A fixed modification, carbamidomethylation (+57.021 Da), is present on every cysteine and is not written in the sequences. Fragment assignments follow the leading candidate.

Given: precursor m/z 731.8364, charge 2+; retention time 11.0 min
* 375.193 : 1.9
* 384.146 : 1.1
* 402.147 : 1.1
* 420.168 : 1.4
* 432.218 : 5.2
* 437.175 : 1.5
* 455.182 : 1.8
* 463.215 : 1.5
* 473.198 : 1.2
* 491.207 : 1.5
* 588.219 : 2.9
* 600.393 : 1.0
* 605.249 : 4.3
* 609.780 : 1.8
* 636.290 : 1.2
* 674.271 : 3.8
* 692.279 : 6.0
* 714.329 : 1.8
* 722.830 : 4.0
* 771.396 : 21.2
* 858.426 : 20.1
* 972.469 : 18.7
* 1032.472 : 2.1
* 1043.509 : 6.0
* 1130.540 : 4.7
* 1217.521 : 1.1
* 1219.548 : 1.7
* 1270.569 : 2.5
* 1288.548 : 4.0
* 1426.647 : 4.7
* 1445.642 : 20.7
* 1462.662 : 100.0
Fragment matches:
| m/z | ion |
|---|---|
| 375.193 | y3 |
| 420.168 | b5 |
| 432.218 | y4 |
| 463.215 | a6 |
| 473.198 | b6-H2O |
| 491.207 | b6 |
| 588.219 | b7-NH3 |
| 605.249 | b7 |
| 636.290 | y13-NH3^2+ |
| 674.271 | b8-H2O |
| 692.279 | b8 |
| 722.830 | prec-H2O^2+ |
| 771.396 | y7 |
| 858.426 | y8 |
| 972.469 | y9 |
| 1043.509 | y10 |
| 1130.540 | y11 |
| 1217.521 | b13 |
| 1288.548 | b14 |
| 1462.662 | prec |
First choice: SSASSANSPELGEAR
Match confidence: 0.99
Elemental formula: C57H95N19O26
Calculated monoisotopic mass: 1461.6696 Da
Mass error: -7.7 ppm
Explained intensity: 83%
Cleavages seen: 9 of 14
Order not fixed by the main ion series: S1-S4, P9-L11

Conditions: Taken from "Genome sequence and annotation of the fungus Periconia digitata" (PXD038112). Organism: Periconia digitata. Proteolysis was carried out with trypsin. Acquisition instrument: timsTOF Pro.